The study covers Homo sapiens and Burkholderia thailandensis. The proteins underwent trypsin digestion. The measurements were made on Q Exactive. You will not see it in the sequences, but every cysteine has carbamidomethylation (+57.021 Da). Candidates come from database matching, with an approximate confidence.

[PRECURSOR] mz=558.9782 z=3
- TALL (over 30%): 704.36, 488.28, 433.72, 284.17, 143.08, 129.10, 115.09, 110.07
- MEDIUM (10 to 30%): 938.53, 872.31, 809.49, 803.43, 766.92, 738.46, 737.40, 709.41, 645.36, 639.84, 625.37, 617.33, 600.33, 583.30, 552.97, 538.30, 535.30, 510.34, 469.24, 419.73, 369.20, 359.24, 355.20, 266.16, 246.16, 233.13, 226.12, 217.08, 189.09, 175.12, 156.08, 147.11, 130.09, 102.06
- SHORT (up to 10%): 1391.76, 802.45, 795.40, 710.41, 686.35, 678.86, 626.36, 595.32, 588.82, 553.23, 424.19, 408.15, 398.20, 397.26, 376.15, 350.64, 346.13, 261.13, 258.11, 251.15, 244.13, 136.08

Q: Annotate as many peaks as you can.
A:
147.11,y1+ +K
284.17,y2+ +H
397.26,y3+ +L
510.34,y4+ +L
625.37,y5+ +D
738.46,y6+ +I
809.49,y7+ +A
938.53,y8+ +E
538.30,y9++ +H
588.82,y10++ +T
645.36,y11++ +L
709.41,y12++ +K
766.92,y13++ +D
535.30,y14+++ +A
143.08,b2+ +AA
258.11,b3+ +D
600.33,b6+ +KLT
737.40,b7+ +H
369.20,b7++
433.72,b8++ +E
469.24,b9++ +A
583.30,b11++ +ID
639.84,b12++ +L
1391.76,b13+ +L
129.10,y1-H2O+
130.09,y1-NH3+
266.16,y2-H2O+
115.09,a2+
552.97,prec-H2O+++
244.13,internal-DK
251.15,internal-LH
102.06,immonium E
110.07,immonium H

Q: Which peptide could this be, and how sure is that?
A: AADKLTHEAIDLLHK
Estimated confidence: 99%